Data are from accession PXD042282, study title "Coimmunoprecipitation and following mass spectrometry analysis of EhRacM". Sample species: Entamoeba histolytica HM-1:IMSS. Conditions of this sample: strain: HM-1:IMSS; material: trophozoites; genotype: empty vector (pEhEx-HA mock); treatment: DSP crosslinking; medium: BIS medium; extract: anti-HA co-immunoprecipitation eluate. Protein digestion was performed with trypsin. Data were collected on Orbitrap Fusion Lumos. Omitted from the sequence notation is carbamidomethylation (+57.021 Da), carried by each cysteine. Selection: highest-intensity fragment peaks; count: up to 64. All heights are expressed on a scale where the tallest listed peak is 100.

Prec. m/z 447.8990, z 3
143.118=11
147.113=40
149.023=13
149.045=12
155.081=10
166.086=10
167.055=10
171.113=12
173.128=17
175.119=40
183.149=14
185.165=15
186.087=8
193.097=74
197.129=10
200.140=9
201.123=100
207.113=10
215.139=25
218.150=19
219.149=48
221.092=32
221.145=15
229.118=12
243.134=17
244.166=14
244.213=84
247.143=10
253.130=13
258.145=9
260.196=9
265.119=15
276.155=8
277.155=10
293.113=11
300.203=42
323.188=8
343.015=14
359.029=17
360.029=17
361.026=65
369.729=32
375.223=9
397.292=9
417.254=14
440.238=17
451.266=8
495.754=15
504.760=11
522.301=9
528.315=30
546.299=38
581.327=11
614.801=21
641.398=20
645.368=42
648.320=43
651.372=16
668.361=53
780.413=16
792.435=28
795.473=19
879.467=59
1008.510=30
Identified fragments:
879.467,y7
645.368,y5
175.119,y1
546.299,y4
1008.510,y8
792.435,y6
614.801,y10^2+
440.238,y7^2+
495.754,y8-H2O^2+
417.254,y3
171.113,b2
504.760,y8^2+
143.118,a2
323.188,y5^2+
Sequence: IGYESFVENKR
Posterior probability: 0.99
Elemental formula: C60H92N16O19
Bonds covered: 9 of 10
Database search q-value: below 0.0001
Species: Entamoeba histolytica
Order not shown by the fragments: N9-K10